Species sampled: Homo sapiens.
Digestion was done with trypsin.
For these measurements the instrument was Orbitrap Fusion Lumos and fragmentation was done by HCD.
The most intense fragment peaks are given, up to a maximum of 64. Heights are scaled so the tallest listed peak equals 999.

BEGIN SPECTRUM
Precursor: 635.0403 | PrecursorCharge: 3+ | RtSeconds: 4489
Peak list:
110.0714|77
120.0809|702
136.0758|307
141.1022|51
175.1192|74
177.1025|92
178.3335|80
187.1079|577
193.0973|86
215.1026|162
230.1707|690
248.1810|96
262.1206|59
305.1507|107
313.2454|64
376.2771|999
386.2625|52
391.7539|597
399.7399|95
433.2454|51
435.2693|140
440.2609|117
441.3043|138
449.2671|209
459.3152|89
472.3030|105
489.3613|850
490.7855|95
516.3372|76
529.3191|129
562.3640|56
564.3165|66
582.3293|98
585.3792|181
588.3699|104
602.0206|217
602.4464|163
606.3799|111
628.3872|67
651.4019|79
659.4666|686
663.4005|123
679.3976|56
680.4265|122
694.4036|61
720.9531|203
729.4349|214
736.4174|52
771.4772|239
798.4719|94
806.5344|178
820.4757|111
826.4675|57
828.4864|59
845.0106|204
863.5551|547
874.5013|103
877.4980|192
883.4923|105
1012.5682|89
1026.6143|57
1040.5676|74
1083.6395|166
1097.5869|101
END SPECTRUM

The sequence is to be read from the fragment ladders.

Precursor (3+) at m/z 635.0403: neutral mass 1902.099 Da.

y ladder (C-terminus first), start = water + proton (19.018):
y1 376.2771: +357.2593 = K(+229.16)
y2 489.3613: +113.0842 = L/I
y3 602.4464: +113.0851 = L/I
y4 659.4666: +57.0202 = G
y5 806.5344: +147.0678 = F
y6 863.5551: +57.0207 = G
y7 1026.6143: +163.0592 = Y
y8 1083.6395: +57.0252 = G
Last y ion to whole peptide (MH+): 819.47 = a gap that this step does not resolve

The b ladder begins at 1.007 (a proton) and is read from the N-terminus:
b2 215.1026: +214.0953 = perhaps D + V (order unknown)
b ion 820.4757: +605.3731 = a gap that this step does not resolve
b ion 877.4980: +57.0223 = G
b ion 1040.5676: +163.0696 = Y
b ion 1097.5869: +57.0193 = G

Combined: [214.0953][605.3731]GYGFGLLK(tmt). These steps give only the mass of each gap. L = Leu or Ile.

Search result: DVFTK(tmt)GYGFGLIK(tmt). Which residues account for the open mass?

The gap of 214.0953 is DV, calculated 214.095.
The gap of 605.3731 is FTK(tmt), calculated 605.374.
Calculated mass 1902.102 Da; observed 1902.099 Da.

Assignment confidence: 99%
Fragment matches: 120.0809: imm. F; 136.0758: imm. Y; 187.1079: a2; 215.1026: b2; 230.1707: whole tag; 262.1206: internal GFG; 376.2771: y1; 441.3043: internal TK(tmt)-H2O; 459.3152: internal TK(tmt); 489.3613: y2; 516.3372: internal TK(tmt)G; 588.3699: internal FTK(tmt)-H2O; 602.4464: y3; 606.3799: internal FTK(tmt); 659.4666: y4; 663.4005: internal FTK(tmt)G; 679.3976: internal TK(tmt)GY; 720.9531: y9++; 771.4772: y10++; 806.5344: y5; 820.4757: b5; 845.0106: y11++; 863.5551: y6; 877.4980: b6; 1012.5682: a7; 1026.6143: y7; 1040.5676: b7; 1083.6395: y8; 1097.5869: b8